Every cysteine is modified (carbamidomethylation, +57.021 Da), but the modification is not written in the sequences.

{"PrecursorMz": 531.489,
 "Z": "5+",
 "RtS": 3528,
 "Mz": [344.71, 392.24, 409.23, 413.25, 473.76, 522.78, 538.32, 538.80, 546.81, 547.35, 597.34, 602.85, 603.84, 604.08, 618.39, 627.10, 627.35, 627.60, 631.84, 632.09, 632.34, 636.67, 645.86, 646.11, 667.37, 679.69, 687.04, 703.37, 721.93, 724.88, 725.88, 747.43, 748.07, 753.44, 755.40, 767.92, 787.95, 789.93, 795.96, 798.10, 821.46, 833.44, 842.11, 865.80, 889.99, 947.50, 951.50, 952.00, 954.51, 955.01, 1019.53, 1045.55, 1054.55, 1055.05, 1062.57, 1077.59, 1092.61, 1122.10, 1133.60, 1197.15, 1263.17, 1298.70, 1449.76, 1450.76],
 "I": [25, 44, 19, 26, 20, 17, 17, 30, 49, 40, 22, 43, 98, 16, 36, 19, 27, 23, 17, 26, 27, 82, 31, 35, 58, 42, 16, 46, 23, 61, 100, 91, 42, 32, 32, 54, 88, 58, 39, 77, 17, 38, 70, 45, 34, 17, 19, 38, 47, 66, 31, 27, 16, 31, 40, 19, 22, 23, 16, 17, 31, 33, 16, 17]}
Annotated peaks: y9 1092.61; y9++ 546.81; z4 547.35; z5 618.39; z6 747.43; z9++ 538.80; z10++ 602.85; z11++ 667.37; z12++ 724.88; z16++ 951.50; z19+++ 748.07; z22+++ 842.11; c4 413.25; c6 597.34; c7 753.44; c10++ 538.32; c11++ 603.84; c13 1450.76; c13++ 725.88; c14++ 789.93; c15++ 833.44; c16++ 889.99; c17++ 954.51; c17+++ 636.67; c18+++ 679.69; c19++ 1054.55; c19+++ 703.37; c20+++ 755.40; c21+++ 798.10; z9+H 1077.59; z12+H 1449.76; z16++ 13C 952.00; c17++ 13C 955.01; c19++ 13C 1055.05
Ranking:
- LQPGSPRKPPMDEKSLEEARKIF: 99%
Modified residues: none; Theoretical neutral mass: 2652.4058 Da; Share of listed intensity explained: 64%; Bond coverage: 16 of 22; From protein: Glutathione S-transferase A1 (GSTA1, P08263); Protein's organism: Homo sapiens; Observed mass: 2652.409 Da; Residues whose order the peaks leave open: Q2-G4, S5-P6, K8-P10, I22-F23

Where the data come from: Sample: Homo sapiens. Sample details: method: Orbitrap Fusion Lumos, chymotrypsin digest, EThcD. Digestion was done with chymotrypsin. Fragmentation used: EThcD.